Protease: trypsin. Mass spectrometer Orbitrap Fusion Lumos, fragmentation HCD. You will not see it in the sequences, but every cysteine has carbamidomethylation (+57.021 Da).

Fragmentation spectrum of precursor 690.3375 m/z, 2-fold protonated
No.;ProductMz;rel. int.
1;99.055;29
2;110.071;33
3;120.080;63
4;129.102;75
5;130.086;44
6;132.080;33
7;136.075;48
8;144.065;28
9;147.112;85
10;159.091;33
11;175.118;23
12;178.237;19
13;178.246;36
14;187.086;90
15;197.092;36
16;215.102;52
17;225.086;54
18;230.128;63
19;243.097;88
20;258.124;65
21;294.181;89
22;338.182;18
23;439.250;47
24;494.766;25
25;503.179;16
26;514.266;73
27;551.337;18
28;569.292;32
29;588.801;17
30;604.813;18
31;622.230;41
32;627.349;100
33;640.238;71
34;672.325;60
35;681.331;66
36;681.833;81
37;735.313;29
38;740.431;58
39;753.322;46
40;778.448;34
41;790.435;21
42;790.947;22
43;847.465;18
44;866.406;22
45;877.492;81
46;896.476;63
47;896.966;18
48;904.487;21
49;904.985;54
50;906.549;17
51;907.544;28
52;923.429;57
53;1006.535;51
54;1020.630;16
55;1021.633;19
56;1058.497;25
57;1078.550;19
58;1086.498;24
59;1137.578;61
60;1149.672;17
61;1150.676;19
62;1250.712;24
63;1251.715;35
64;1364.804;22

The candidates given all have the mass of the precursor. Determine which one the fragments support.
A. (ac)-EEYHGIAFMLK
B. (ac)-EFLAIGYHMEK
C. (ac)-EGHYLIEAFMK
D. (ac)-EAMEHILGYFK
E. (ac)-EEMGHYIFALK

Final answer: D, (ac)-EAMEHILGYFK.

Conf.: high
Assigned peaks: imm H at 110.071, imm F at 120.080, y1-H2O at 129.102, y1-NH3 at 130.086, imm Y at 136.075, a1 at 144.065, y1 at 147.112, a2 at 215.102, b2-H2O at 225.086, b2 at 243.097, y2 at 294.181, y7++ at 439.250, y8-H2O++ at 494.766, b4 at 503.179, y4 at 514.266, y9++ at 569.292, y10++ at 604.813, b5-H2O at 622.230, y5 at 627.349, b5 at 640.238, precursor-H2O++ at 681.331, precursor-H2O++ M+1 at 681.833, b6-H2O at 735.313, y6 at 740.431, b6 at 753.322, b7 at 866.406, y7 at 877.492, b8 at 923.429, y8 at 1006.535, a9 at 1058.497, b9 at 1086.498, y9 at 1137.578